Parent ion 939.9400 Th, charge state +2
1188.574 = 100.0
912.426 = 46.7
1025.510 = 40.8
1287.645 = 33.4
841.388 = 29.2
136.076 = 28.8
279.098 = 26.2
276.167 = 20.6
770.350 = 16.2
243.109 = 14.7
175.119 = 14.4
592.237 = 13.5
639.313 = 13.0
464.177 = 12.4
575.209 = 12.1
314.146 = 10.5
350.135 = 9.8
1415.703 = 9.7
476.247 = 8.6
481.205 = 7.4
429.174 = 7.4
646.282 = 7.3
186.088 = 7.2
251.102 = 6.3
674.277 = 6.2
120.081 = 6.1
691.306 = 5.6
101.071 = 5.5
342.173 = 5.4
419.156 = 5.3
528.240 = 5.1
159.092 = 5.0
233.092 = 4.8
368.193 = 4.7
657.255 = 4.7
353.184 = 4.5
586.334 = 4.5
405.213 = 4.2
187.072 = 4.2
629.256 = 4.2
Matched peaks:
  101.071 immonium Q
  136.076 immonium Y
  175.119 y(1)
  186.088 int. AN
  187.072 int. DA
  243.109 int. NQ
  251.102 a(2)
  276.167 y(2)
  279.098 b(2)
  314.146 int. ANQ
  350.135 b(3)
  405.213 y(3)
  429.174 int. DANQ
  464.177 b(4)
  476.247 y(4)
  575.209 b(5)-NH3
  592.237 b(5)
  639.313 y(5)
  674.277 b(6)-NH3
  691.306 b(6)
  770.350 y(6)
  841.388 y(7)
  912.426 y(8)
  1025.510 y(9)
  1188.574 y(10)
  1287.645 y(11)
  1415.703 y(12)
ID: YDANQVYLAAMYAETR
Confidence: confident
Formula: C83H123N21O27S | Monoisotopic mass: 1877.8618 Da | Explained intensity: 88%

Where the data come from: The proteins were cleaved with trypsin. Mass spectrometer used: Q Exactive.